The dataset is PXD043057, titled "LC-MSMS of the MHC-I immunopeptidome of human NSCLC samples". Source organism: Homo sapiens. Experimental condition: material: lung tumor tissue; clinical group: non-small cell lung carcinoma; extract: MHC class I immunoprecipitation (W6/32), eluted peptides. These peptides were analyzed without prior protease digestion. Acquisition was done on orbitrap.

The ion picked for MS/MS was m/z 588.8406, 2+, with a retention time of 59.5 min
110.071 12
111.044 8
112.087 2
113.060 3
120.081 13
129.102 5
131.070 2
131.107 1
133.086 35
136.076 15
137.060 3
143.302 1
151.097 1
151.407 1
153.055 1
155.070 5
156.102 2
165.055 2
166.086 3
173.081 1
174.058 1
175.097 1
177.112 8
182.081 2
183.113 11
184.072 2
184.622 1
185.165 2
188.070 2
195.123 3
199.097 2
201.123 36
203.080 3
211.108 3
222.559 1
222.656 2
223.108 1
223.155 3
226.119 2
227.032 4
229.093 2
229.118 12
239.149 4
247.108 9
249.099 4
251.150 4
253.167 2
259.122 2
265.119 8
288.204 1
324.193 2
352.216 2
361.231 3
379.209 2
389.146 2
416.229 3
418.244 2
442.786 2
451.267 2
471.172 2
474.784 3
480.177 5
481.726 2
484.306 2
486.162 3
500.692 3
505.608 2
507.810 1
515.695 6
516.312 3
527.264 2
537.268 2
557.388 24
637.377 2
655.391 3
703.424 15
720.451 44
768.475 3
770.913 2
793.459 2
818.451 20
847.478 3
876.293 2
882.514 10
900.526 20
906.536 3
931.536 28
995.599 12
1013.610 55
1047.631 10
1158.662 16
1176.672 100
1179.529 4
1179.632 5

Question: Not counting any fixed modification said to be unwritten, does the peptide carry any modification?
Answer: None.

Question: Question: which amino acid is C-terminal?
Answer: Tyrosine, symbol Y.

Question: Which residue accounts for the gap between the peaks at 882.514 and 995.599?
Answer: The peaks are 113.085 apart, matching leucine or isoleucine (L/I) with residue mass 113.084.

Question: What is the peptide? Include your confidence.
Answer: EVLDLRRLY
Conf.: high, 99%

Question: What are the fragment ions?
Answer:
182.08 y1
451.27 y3
720.45 y5
418.24 y6^2
474.78 y7^2
1047.63 y8
229.12 b2
882.51 b7
995.60 b8
703.42 y5-NH3
352.22 y5-NH3^2
818.45 y6-NH3
931.54 y7-NH3
211.11 b2-H2O
324.19 b3-H2O
201.12 a2
1176.67 prec
112.09 imm R-NH3
136.08 imm Y

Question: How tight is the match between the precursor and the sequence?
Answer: A theoretical m/z of 588.8404 puts the error at +0.3 ppm.

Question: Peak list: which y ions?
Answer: y1, y3, y5, y6, y7 and y8.

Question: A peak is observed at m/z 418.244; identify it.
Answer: mz=418.244; ion=y6^2; description=the last 6 residues (DLRRLY), charge 2+